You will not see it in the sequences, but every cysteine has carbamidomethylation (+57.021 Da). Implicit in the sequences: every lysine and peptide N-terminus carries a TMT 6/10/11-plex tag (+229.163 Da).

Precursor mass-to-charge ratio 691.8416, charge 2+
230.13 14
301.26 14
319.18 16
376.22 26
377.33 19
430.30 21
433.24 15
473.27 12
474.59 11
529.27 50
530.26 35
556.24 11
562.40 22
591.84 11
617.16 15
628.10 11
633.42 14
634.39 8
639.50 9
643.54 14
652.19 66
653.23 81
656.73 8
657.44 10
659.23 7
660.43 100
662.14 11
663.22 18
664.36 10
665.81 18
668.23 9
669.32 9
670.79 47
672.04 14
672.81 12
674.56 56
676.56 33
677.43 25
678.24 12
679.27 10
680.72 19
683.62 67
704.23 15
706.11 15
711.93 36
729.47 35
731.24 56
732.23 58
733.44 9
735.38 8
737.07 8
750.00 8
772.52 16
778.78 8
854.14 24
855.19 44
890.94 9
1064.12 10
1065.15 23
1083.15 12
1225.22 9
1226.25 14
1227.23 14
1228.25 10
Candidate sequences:
1) ALDSDFGESGR | highly likely, 90%
Modified residues: only the fixed ones | Error: +0.7 ppm | Matched intensity: 21% | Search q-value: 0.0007 | Source protein: Protocadherin-17 (PCDH17, O14917) | Residues: 612-622 | Taxon: Homo sapiens | Measured neutral mass: 1381.669 Da | Stretches of unproven order: L2-D3, S4-D5, F6-E8, S9-R11
Peak assignments: 301.26: b1; 319.18: y3; 529.27: b3; 652.19: y6; 683.62: p-NH3++; 731.24: b5; 854.14: y8

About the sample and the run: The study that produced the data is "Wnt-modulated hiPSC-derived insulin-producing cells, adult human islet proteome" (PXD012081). Material from Homo sapiens was analysed. Experimental condition: run type: fraction series; material: hiPSC-derived pancreatic endocrine cells and adult pancreatic islets (mixed in TMT pool); extract: basic pH reversed-phase peptide fraction. The protease used was trypsin. Fragment spectra were generated by CID and measured on Orbitrap Fusion. Expect fragment mass errors of up to 0.5 m/z.